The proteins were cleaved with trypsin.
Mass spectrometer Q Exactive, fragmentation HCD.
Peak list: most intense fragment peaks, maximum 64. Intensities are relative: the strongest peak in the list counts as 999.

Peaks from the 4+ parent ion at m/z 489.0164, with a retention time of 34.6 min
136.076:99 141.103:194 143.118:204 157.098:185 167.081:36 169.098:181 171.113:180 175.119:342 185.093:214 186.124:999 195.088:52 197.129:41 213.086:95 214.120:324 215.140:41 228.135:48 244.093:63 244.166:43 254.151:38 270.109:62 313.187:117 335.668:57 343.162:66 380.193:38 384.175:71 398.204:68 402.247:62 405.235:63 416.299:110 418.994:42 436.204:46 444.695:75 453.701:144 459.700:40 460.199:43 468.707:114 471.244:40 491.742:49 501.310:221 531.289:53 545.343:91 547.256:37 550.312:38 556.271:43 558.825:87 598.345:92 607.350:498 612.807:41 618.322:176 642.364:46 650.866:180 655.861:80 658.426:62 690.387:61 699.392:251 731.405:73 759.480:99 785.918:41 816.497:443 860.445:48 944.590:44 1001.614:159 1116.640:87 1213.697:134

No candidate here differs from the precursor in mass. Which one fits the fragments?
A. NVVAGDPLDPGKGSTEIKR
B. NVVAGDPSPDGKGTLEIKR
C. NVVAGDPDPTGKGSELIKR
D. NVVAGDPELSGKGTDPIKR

B = NVVAGDPSPDGKGTLEIKR. b and y ions matched to peaks: 8 for A, 19 for B, 8 for C and 8 for D.

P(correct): 99%
Assigned peaks:
143.118: VA-CO internal
157.098: PS-CO internal
167.081: PS-H2O internal
171.113: VA internal
175.119: y1
185.093: PS internal
186.124: a2
197.129: TL-H2O internal
213.086: DP internal
214.120: b2
215.140: TL internal
228.135: VAG internal
244.093: AGD internal
270.109: GDP internal
313.187: b3
343.162: VAGD internal
398.204: PDGK internal
405.235: y11+++
416.299: y3
501.310: y9++
545.343: y4
550.312: y10-NH3++
556.271: b6
558.825: y10++
598.345: y11-H2O++
607.350: y11++
650.866: y12++
658.426: y5
690.387: y13-H2O++
699.392: y13++
759.480: y6
816.497: y7
944.590: y8
1001.614: y9
1116.640: y10
1213.697: y11